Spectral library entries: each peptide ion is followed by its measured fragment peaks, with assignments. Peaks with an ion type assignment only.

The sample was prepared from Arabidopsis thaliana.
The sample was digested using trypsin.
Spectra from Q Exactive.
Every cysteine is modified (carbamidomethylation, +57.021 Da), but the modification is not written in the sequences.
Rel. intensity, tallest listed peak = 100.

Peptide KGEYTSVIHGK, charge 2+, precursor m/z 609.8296
129.103 | 100 [y1-H2O]
130.087 | 19 [y1-NH3]
136.076 | 34 [Y immonium]
147.114 | 46 [y1]
186.125 | 7 [b2]
204.135 | 38 [y2]
341.195 | 40 [y3]
454.278 | 11 [y4]
640.377 | 6 [y6]
741.425 | 12 [y7]
765.377 | 6 [b7]
878.468 | 23 [b8]
904.494 | 13 [y8]
1015.521 | 13 [b9]
1090.555 | 34 [y10]
Match probability: 0.99

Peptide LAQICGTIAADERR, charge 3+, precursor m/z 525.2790
133.044 | 11 [C(cam) immonium]
157.134 | 46 [a2]
175.120 | 44 [y1]
185.130 | 24 [b2]
200.105 | 11 [int(AQ)]
245.078 | 10 [int(DE)]
246.128 | 9 [int(IC-CO)]
274.124 | 28 [int(IC)]
313.189 | 24 [b3]
331.221 | 10 [y2]
460.265 | 24 [y3]
494.766 | 26 [y9^2]
566.277 | 11 [y10-NH3^2]
574.780 | 100 [y10^2]
631.329 | 66 [y11^2]
686.841 | 35 [y12-NH3^2]
695.347 | 28 [y12^2]
700.342 | 8 [y6-NH3]
730.867 | 38 [y13^2]
910.475 | 15 [b9-H2O]
971.493 | 9 [y9-NH3]
Match probability: 0.99

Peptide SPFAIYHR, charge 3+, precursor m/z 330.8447
120.082 | 100 [F immonium]
136.076 | 37 [Y immonium]
156.593 | 7 [y2^2]
157.098 | 28 [a2]
157.134 | 41 [int(AI-CO)]
158.093 | 7 [y1-NH3]
175.120 | 53 [y1]
185.093 | 9 [b2]
185.129 | 22 [int(AI)]
191.119 | 26 [int(FA-CO)]
217.135 | 30 [int(PF-CO)]
219.114 | 20 [int(FA)]
238.125 | 9 [y3^2]
245.130 | 13 [int(PF)]
294.668 | 15 [y4^2]
295.156 | 8 [y2-NH3]
301.130 | 7 [int(YH)]
301.834 | 15 [y7^3]
312.179 | 40 [y2]
314.151 | 3 [b3-H2O]
316.167 | 21 [int(PFA)]
403.723 | 6 [y6^2]
458.220 | 7 [y3-NH3]
475.243 | 80 [y3]
571.305 | 2 [y4-NH3]
588.328 | 59 [y4]
642.339 | 3 [y5-NH3]
659.365 | 56 [y5]
806.437 | 18 [y6]
Match probability: 0.99